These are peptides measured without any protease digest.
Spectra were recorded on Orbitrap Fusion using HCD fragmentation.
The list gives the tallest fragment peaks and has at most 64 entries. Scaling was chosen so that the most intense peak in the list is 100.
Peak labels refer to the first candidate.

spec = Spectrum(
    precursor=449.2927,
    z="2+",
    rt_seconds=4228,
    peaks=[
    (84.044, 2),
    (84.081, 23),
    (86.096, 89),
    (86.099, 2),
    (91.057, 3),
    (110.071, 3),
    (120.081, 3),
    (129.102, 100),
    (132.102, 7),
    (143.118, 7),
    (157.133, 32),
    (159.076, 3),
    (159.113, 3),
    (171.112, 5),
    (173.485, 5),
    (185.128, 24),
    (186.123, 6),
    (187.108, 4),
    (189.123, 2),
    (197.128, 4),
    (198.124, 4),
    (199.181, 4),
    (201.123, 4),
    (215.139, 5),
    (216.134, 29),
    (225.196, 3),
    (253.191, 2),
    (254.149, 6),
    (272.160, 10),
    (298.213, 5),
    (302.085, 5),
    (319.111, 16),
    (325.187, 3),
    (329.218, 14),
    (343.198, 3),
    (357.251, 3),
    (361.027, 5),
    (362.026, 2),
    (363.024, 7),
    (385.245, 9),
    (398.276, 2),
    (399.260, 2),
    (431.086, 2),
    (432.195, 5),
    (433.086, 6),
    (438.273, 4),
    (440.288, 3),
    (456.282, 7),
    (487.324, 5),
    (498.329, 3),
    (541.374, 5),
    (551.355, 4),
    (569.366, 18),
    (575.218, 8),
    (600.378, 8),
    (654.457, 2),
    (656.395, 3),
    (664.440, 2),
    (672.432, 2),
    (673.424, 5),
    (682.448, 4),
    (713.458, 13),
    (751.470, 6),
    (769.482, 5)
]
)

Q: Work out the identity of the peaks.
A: y1 132.102 | y2 189.123 | y4 399.260 | y5 456.282 | y6 569.366 | y7 656.395 | y8 769.482 | b3 329.218 | y2-H2O 171.112 | y8-H2O 751.470 | p-H2O²⁺ 440.288 | int(GLPG) 325.187 | imm(K-NH3) 84.081 | imm(L/I) 86.096

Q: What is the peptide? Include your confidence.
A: KLSLGLPGL
Conf.: firm

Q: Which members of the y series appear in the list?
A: y1, y2, y4, y5, y6, y7 and y8.

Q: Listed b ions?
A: b3.